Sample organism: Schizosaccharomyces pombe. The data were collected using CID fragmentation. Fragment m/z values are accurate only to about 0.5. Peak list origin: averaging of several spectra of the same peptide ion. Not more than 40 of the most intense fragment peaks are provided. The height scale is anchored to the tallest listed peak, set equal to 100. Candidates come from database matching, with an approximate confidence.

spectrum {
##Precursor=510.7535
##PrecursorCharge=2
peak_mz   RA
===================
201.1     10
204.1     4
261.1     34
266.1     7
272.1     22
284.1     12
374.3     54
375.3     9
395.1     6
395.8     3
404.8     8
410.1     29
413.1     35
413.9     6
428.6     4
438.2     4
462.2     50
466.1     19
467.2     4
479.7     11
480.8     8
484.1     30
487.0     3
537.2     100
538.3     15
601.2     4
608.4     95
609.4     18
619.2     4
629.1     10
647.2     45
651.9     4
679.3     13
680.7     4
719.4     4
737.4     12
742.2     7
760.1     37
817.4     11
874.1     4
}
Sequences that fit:
1) E[Glu->pyro-Glu]TAEAYLGGK 99%
Modifications: cyclisation to pyroglutamate on E1
Chemical formula: C45H69N11O16
Cleavages seen: 7 of 9
Organism: Schizosaccharomyces pombe
Order taken from the database: E1-T2, G9-K10
Assignments:
y2: 204.1
y3: 261.1
b3-H2O: 266.1
b3: 284.1
y4: 374.3
y4 13C: 375.3
b4-H2O: 395.1
y8++: 404.8
b4: 413.1
b5-H2O: 466.1
b5-H2O 13C: 467.2
b5: 484.1
y5: 537.2
y5 13C: 538.3
y6: 608.4
y6 13C: 609.4
a6: 619.2
b6-H2O: 629.1
b6: 647.2
y7-H2O: 719.4
y7: 737.4
b7-H2O: 742.2
b7: 760.1
b8: 817.4